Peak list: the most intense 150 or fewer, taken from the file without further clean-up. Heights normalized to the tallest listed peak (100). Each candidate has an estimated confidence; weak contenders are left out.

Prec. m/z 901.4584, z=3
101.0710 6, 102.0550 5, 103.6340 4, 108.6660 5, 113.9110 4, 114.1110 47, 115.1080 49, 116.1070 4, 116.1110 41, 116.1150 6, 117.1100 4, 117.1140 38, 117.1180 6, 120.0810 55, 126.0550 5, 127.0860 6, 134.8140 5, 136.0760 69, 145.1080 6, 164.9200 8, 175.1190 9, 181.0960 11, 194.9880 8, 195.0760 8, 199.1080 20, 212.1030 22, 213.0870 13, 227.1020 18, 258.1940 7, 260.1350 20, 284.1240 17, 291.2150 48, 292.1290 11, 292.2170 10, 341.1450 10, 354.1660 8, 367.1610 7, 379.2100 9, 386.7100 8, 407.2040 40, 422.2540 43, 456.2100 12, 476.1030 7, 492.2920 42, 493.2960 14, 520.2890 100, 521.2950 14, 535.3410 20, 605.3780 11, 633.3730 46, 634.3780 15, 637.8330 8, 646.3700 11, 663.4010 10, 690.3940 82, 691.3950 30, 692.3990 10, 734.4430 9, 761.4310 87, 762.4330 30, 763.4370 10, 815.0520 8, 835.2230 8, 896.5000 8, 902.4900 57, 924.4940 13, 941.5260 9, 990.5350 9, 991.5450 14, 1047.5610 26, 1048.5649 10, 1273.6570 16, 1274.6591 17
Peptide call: [iTRAQ4plex]-DFLLGAYQTEFPEGPTEQLMK[iTRAQ4plex]
ID confidence: 0.99
PTMs: an iTRAQ 4-plex tag on the N-terminus and an iTRAQ 4-plex tag on K21 | Precursor mass error: -0.7 ppm | Cleavages seen: 14 of 20 | Source protein: Bifunctional epoxide hydrolase 2 (Ephx2, P34914) | Residues: 35-55 | Organism: Mus musculus | Measured neutral mass: 2701.353 Da | Order taken from the database: Q8-F11, P12-E13, P15-E17
What each peak is:
101.0710: immonium Q
102.0550: immonium E
114.1110: tag reporter
115.1080: tag reporter
116.1070: tag reporter
116.1110: tag reporter
116.1150: tag reporter
117.1100: tag reporter
117.1140: tag reporter
117.1180: tag reporter
120.0810: immonium F
136.0760: immonium Y
145.1080: intact tag
181.0960: int(PT-H2O)
199.1080: int(PT)
227.1020: int(PE)
260.1350: b1
284.1240: int(PEG)
291.2150: y1
292.1290: int(YQ)
292.2170: y1 M+1
379.2100: a2
407.2040: b2
422.2540: y2
456.2100: int(PTEQ)
492.2920: a3
493.2960: a3 M+1
520.2890: b3
521.2950: b3 M+1
535.3410: y3
605.3780: a4
633.3730: b4
634.3780: b4 M+1
646.3700: y4-NH3
663.4010: y4
690.3940: b5
691.3950: b5 M+1
692.3990: b5 M+2
761.4310: b6
762.4330: b6 M+1
763.4370: b6 M+2
896.5000: a7
924.4940: b7
990.5350: y7
1047.5610: y8
1048.5649: y8 M+1
1273.6570: y10
1274.6591: y10 M+1

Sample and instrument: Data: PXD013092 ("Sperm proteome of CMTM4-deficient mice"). The material is from Mus musculus. The sample: material: sperm; itraq mix: Cmtm4 knockout and wild type. The peptides come from proteins digested with trypsin. Measurements were performed with Q Exactive as the instrument.